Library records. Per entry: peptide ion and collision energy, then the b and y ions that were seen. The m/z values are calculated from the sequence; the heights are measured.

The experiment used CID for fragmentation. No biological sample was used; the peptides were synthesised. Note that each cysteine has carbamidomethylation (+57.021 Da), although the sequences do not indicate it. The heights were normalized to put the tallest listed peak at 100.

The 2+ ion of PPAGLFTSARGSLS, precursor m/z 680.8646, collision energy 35
195.1128 <1> "b2"
219.1339 <1> "y2"
266.1499 <10> "b3"
323.1714 <9> "b4"
339.1825 <15> "y7²⁺"
436.2554 <23> "b5"
499.7745 <23> "b10²⁺"
519.2885 <11> "y5"
528.2853 <5> "b11²⁺"
548.2933 <1> "y11²⁺"
571.8013 <24> "b12²⁺"
583.3239 <18> "b6"
590.3256 <14> "y6"
628.3433 <69> "b13²⁺"
632.3383 <94> "y13²⁺"
684.3715 <1> "b7"
771.4036 <2> "b8"
778.4053 <72> "y8"
842.4407 <3> "b9"
925.4738 <100> "y9"
998.5418 <1> "b10"
1038.5579 <16> "y10"
1095.5793 <40> "y11"
1142.5953 <1> "b12"
1166.6165 <35> "y12"
1263.6692 <33> "y13"

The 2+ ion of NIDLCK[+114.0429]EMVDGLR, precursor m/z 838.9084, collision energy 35
288.2030 <4> "y2"
343.1612 <36> "b3"
345.2245 <29> "y3"
456.2453 <14> "b4"
460.2514 <47> "y4"
531.2740 <13> "y8²⁺"
559.3198 <44> "y5"
559.7521 <5> "b8²⁺"
611.2894 <30> "y9²⁺"
616.2759 <5> "b5"
667.8314 <62> "y10²⁺"
690.3604 <45> "y6"
725.3448 <100> "y11²⁺"
751.8525 <9> "b12²⁺"
781.8869 <71> "y12²⁺"
819.4029 <31> "y7"
858.4138 <3> "b6"
987.4564 <6> "b7"
1061.5408 <26> "y8"
1118.4969 <19> "b8"
1217.5653 <17> "b9"
1221.5714 <41> "y9"
1332.5923 <23> "b10"
1334.6555 <15> "y10"
1389.6138 <2> "b11"
1449.6825 <17> "y11"
1502.6978 <11> "b12"

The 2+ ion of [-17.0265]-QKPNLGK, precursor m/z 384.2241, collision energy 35
147.1128 <2> "y1"
204.1343 <11> "y2"
240.1343 <44> "b2"
264.6606 <3> "y5²⁺"
317.2183 <9> "y3"
337.1870 <3> "b3"
431.2613 <6> "y4"
451.2299 <3> "b4"
528.3140 <100> "y5"
564.3140 <8> "b5"
621.3355 <5> "b6"

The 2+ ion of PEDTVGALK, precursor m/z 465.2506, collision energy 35
147.1128 <3> "y1"
227.1026 <19> "b2"
260.1969 <5> "y2"
331.2340 <2> "y3"
342.1296 <15> "b3"
388.2554 <12> "y4"
443.1772 <6> "b4"
487.3239 <7> "y5"
542.2457 <3> "b5"
588.3715 <15> "y6"
599.2672 <2> "b6"
670.3043 <5> "b7"
703.3985 <100> "y7"
783.3883 <4> "b8"
832.4411 <40> "y8"

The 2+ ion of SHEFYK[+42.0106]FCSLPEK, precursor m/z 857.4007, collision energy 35
276.1554 <2> "y2"
354.1408 <35> "b3"
373.2082 <72> "y3"
486.2922 <12> "y4"
501.2092 <19> "b4"
573.3243 <16> "y5"
607.2997 <2> "y9²⁺"
664.2725 <26> "b5"
671.3002 <1> "b10²⁺"
680.8339 <4> "y10²⁺"
733.3549 <43> "y6"
745.3552 <2> "y11²⁺"
784.3480 <3> "b12²⁺"
813.8847 <23> "y12²⁺"
834.3781 <62> "b6"
880.4233 <66> "y7"
981.4465 <37> "b7"
1050.5288 <65> "y8"
1141.4772 <23> "b8"
1213.5922 <70> "y9"
1228.5092 <16> "b9"
1341.5933 <93> "b10"
1360.6606 <83> "y10"
1438.6460 <2> "b11"
1489.7031 <100> "y11"
1567.6886 <11> "b12"

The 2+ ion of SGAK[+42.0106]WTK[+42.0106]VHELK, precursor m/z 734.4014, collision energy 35
216.0979 <2> "b3"
260.1969 <9> "y2"
386.2034 <23> "b4"
389.2395 <9> "y3"
398.2398 <2> "y6²⁺"
526.2984 <50> "y4"
540.2853 <1> "b9²⁺"
572.2827 <22> "b5"
604.8066 <5> "b10²⁺"
625.3668 <29> "y5"
626.8561 <45> "y9²⁺"
661.3486 <10> "b11²⁺"
662.3746 <19> "y10²⁺"
673.3304 <7> "b6"
690.8853 <10> "y11²⁺"
795.4723 <30> "y6"
843.4359 <9> "b7"
896.5200 <88> "y7"
942.5043 <20> "b8"
1079.5632 <27> "b9"
1082.5994 <100> "y8"
1208.6058 <27> "b10"
1252.7048 <4> "y9"
1321.6899 <24> "b11"

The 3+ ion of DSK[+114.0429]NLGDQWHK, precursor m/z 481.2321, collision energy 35
147.1128 <4> "y1"
203.0663 <8> "b2"
284.1717 <4> "y2"
299.6584 <25> "y4²⁺"
357.1719 <8> "y5²⁺"
385.6826 <29> "y6²⁺"
422.6934 <4> "b7²⁺"
442.2247 <17> "y7²⁺"
445.2041 <25> "b3"
499.2462 <42> "y8²⁺"
559.2471 <8> "b4"
579.7623 <4> "b9²⁺"
598.3096 <17> "y4"
620.3151 <63> "y9²⁺"
648.2918 <12> "b10²⁺"
663.8311 <100> "y10²⁺"
672.3311 <4> "b5"
713.3365 <17> "y5"
770.3580 <29> "y6"
844.3795 <4> "b7"

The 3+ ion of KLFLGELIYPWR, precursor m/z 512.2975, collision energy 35
229.6292 <7> "y3²⁺"
311.1608 <27> "y4²⁺"
361.1983 <2> "y2"
367.7029 <7> "y5²⁺"
389.2547 <1> "b3"
401.2471 <9> "b7²⁺"
424.2449 <3> "y6²⁺"
458.2510 <100> "y3"
502.3388 <2> "b4"
539.3208 <43> "b9²⁺"
587.8472 <1> "b10²⁺"
621.3143 <56> "y4"
688.4028 <6> "b6"
734.3984 <7> "y5"
801.4869 <28> "b7"
914.5710 <18> "b8"
1077.6343 <3> "b9"

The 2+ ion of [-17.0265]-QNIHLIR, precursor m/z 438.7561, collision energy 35
175.1190 <23> "y1"
226.0822 <2> "b2"
269.6766 <61> "y4²⁺"
288.2030 <59> "y2"
326.2187 <13> "y5²⁺"
339.1663 <1> "b3"
351.7003 <1> "b6²⁺"
383.2401 <1> "y6²⁺"
401.2871 <100> "y3"
476.2252 <58> "b4"
538.3460 <45> "y4"
589.3093 <30> "b5"
702.3933 <18> "b6"

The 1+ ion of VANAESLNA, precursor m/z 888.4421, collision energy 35
285.1557 <3> "b3"
356.1928 <2> "b4"
485.2354 <23> "b5"
533.2566 <8> "y5"
572.2675 <16> "b6"
604.2937 <8> "y6"
685.3515 <62> "b7"
718.3366 <17> "y7"
789.3737 <12> "y8"
799.3945 <100> "b8"

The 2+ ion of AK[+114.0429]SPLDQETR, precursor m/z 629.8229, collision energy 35
276.1666 <7> "y2"
314.1823 <36> "b2"
401.2143 <44> "b3"
405.2092 <5> "y3"
473.2354 <2> "y8²⁺"
533.2678 <19> "y4"
594.3044 <9> "y9²⁺"
611.3511 <7> "b5"
648.2947 <12> "y5"
726.3781 <10> "b6"
761.3788 <2> "y6"
854.4366 <3> "b7"
858.4316 <96> "y7"
945.4636 <100> "y8"
983.4792 <6> "b8"
1084.5270 <3> "b9"

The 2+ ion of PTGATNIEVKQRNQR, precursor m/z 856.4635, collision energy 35
303.1775 <4> "y2"
327.1663 <6> "b4"
417.2205 <21> "y3"
428.2140 <6> "b5"
464.7754 <8> "y7²⁺"
529.2967 <6> "y8²⁺"
542.2569 <10> "b6"
573.3216 <8> "y4"
585.8387 <10> "y9²⁺"
642.8602 <15> "y10²⁺"
648.3569 <2> "b12²⁺"
655.3409 <25> "b7"
693.3840 <15> "y11²⁺"
701.3801 <21> "y5"
705.3784 <4> "b13²⁺"
728.9026 <15> "y12²⁺"
757.4133 <56> "y13²⁺"
769.4077 <50> "b14²⁺"
784.3835 <19> "b8"
807.9371 <100> "y14²⁺"
829.4751 <38> "y6"
883.4520 <17> "b9"
928.5435 <77> "y7"
1011.5469 <12> "b10"
1057.5861 <17> "y8"
1139.6055 <10> "b11"
1284.7131 <6> "y10"
1295.7067 <12> "b12"
1409.7495 <12> "b13"
1537.8081 <27> "b14"